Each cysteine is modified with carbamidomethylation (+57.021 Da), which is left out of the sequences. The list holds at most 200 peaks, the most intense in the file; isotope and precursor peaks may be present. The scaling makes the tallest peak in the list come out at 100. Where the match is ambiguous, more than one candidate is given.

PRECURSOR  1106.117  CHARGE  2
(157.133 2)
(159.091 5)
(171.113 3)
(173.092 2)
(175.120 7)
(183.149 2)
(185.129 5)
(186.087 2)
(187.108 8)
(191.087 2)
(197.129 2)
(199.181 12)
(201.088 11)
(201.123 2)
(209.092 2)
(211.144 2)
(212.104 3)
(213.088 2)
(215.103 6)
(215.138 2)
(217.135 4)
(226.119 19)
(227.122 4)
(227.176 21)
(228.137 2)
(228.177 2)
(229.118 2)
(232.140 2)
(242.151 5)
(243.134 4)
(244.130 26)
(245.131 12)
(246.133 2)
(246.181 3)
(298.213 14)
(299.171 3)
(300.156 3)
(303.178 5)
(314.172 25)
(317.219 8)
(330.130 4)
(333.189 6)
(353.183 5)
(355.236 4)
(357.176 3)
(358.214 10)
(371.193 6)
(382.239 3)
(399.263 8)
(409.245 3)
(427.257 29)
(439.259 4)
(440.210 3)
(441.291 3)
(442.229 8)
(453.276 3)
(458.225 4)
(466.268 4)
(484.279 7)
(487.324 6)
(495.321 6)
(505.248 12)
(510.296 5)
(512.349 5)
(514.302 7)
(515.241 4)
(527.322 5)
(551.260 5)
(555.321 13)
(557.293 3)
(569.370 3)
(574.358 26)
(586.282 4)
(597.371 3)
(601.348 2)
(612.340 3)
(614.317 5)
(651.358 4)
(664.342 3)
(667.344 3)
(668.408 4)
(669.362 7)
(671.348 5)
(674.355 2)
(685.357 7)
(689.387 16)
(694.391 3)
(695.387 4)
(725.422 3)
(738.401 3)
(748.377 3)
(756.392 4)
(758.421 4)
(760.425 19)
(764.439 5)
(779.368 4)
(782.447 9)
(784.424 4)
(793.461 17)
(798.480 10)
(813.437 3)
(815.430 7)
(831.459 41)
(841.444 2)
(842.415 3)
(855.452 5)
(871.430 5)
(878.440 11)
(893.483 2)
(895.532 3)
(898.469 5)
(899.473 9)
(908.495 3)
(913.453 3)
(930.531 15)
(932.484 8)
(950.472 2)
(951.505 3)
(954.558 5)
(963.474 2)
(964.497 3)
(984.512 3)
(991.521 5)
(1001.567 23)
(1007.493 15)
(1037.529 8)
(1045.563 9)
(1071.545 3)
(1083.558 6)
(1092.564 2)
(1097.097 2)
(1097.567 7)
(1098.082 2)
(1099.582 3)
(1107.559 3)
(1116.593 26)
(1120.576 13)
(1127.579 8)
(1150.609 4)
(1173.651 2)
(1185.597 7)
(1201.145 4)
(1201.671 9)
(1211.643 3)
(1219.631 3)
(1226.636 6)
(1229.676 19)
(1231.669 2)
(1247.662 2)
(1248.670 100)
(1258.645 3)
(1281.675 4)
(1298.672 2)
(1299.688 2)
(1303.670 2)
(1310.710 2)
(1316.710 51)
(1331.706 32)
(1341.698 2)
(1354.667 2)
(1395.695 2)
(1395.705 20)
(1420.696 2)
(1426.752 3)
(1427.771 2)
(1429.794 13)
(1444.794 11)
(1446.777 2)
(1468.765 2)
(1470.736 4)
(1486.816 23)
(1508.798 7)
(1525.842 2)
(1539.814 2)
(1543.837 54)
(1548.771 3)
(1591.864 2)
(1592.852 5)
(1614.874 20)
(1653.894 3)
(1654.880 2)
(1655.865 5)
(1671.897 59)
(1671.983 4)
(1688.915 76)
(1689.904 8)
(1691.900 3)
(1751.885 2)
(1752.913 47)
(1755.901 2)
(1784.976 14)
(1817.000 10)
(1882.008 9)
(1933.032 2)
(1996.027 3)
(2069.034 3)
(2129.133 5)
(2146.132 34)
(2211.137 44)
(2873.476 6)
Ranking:
#1 LLAELGAGGLSLDAVAADSGLAVK, probability 99%
Modified residues: none
Molecular formula: C97H167N25O33
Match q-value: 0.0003
Source protein: HTH-type transcriptional regulator (SRIMR7_20605, A0ABY3Z2L0)
Neutral mass: 2210.219 Da
Order not fixed by the main ion series: G20-L21, V23-K24
Peak identities: 186.087: internal GAG; 199.181: a2; 227.176: b2; 228.137: internal GGL; 228.177: b2 iso1; 242.151: internal LGA; 246.181: y2; 298.213: b3; 299.171: internal LGAG; 300.156: internal ELG; 314.172: internal LAE; 317.219: y3; 357.176: internal DAVA; 371.193: internal AELG; 399.263: a4; 409.245: b4-H2O; 427.257: b4; 487.324: y5; 574.358: y6; 689.387: y7; 725.422: b8; 760.425: y8; 764.439: b9-H2O; 782.447: b9; 831.459: y9; 895.532: b10; 930.531: y10; 984.512: y22-NH3²⁺; 1001.567: y11; 1116.593: y12; 1229.676: y13; 1316.710: y14; 1429.794: y15; 1486.816: y16; 1543.837: y17; 1614.874: y18; 1653.894: y19-H2O; 1671.897: y19; 1784.976: y20

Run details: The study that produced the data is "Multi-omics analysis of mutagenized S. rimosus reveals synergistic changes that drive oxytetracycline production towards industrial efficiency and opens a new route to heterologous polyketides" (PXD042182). The biological source of the sample is Streptomyces rimosus subsp. rimosus. Experimental condition: material: cells. Digestion was done with trypsin. The instrument was Q Exactive HF. Peaks come from MaxQuant's processed lists, in which most multiply charged fragments are given as 1+.